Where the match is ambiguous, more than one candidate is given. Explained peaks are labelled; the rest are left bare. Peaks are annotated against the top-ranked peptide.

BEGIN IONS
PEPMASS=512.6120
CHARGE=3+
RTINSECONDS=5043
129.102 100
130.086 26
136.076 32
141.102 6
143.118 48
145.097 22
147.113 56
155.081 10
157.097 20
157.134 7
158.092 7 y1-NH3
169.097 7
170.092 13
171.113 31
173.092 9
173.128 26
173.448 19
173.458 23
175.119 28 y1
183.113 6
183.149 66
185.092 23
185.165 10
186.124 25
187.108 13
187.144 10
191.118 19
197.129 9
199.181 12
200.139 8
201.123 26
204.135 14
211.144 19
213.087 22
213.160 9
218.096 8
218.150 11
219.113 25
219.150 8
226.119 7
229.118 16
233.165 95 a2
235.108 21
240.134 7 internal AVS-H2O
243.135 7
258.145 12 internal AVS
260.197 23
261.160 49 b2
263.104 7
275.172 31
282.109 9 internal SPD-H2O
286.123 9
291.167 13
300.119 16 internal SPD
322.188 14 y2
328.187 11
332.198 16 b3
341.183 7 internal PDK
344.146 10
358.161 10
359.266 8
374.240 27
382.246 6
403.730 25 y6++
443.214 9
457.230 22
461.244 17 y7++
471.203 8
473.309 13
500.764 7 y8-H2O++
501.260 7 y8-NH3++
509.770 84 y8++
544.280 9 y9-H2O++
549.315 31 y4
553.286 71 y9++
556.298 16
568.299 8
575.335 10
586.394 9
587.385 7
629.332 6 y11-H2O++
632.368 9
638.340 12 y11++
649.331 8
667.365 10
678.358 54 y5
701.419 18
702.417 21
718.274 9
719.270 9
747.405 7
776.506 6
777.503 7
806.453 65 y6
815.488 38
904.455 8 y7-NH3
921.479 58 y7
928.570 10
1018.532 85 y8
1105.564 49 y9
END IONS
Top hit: LFAVSPDKENLFR
Conf.: 99%
Competing matches: none in contention
Chemical formula: C71H110N18O20; Precursor mass error: -0.1 ppm; Intensity explained: 40%; Bond coverage: 10 of 12; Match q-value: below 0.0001; Source protein: Tetratricopeptide repeat protein (HMPREF0397_1026, D5RCU1); Position in protein: 396-408; Organism: Fusobacterium nucleatum; Measured neutral mass: 1534.814 Da

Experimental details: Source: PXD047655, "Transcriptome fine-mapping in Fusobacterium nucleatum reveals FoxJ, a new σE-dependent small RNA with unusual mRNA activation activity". Source species: Fusobacterium nucleatum subsp. nucleatum ATCC 23726. Sample conditions: strain: ATCC 23726; material: cells; genome: NZ_CP028109.1. The peptides come from proteins digested with trypsin. The peptide ions were fragmented by HCD; the mass spectrometer was Orbitrap Fusion.